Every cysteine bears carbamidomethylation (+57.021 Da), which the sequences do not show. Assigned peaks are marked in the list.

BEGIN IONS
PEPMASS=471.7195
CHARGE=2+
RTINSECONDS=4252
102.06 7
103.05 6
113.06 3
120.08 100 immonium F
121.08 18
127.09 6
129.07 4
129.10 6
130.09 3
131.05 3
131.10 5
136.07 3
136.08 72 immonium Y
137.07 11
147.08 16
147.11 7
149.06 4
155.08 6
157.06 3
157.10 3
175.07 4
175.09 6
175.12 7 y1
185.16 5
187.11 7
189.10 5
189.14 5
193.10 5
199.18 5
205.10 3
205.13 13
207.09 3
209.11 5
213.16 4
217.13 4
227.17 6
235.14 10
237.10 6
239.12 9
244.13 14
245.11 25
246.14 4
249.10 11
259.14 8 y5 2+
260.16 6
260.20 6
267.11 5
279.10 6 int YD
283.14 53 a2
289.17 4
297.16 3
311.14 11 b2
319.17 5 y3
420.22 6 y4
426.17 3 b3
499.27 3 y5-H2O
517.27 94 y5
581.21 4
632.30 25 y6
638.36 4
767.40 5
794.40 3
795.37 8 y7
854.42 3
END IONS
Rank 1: FYDPTSGR (prob. 0.99)
Calculated mass: 941.4243 Da | Intensity explained: 56% | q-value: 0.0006 | Protein match: Uncharacterized protein (LOC112283755, A9TKP2) | Residues: 1094-1101 | Species: Physcomitrium patens | Order not shown by the fragments: S6-G7

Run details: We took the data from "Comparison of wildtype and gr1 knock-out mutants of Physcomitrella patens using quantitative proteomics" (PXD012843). Taxon: Physcomitrium patens. Recorded for this sample: material: protonema; treatment: low light; mixed genotypes: wild type background (plastid roGFP2 sensor line) and gr1 knockout. The sample was digested using trypsin. MS/MS on Q Exactive, fragmentation by HCD.